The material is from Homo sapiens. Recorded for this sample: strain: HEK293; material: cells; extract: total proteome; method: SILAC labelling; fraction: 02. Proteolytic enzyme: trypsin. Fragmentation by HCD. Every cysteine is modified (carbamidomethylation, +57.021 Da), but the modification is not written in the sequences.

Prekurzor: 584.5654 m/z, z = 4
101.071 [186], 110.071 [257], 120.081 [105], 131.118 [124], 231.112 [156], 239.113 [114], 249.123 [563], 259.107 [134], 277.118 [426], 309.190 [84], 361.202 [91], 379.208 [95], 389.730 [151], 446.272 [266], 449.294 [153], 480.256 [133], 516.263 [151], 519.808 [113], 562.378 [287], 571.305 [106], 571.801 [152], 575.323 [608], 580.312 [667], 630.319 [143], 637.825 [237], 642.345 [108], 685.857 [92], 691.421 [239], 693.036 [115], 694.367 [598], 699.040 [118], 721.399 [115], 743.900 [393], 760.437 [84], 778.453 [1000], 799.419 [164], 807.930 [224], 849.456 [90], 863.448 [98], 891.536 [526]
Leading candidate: LQHTLQQVLDQREEVRQSK
Estimated confidence: high, 90%
Other contenders: n/a
PTMs: none
Chemical formula: C98H167N33O33
Mass error: -3.4 ppm
Intensity explained: 48%
Taxon: Homo sapiens
Neutral mass: 2334.232 Da
Order taken from the database: L1-H3, L5-Q6, Q11-E14, V15-K19
Explained peaks: 101.071 [Imm-Q], 110.071 [Imm-H], 239.113 [internal-HT], 309.190 [y5^2], 361.202 [b6^2], 379.208 [b3], 480.256 [b4], 571.305 [y9-H2O^2], 571.801 [y9-NH3^2], 575.323 [b5-H2O], 580.312 [y9^2], 637.825 [y10^2], 685.857 [y11-NH3^2], 694.367 [y11^2], 721.399 [b6], 743.900 [y12^2], 799.419 [y13-NH3^2], 807.930 [y13^2], 849.456 [b7], 863.448 [y14-NH3^2]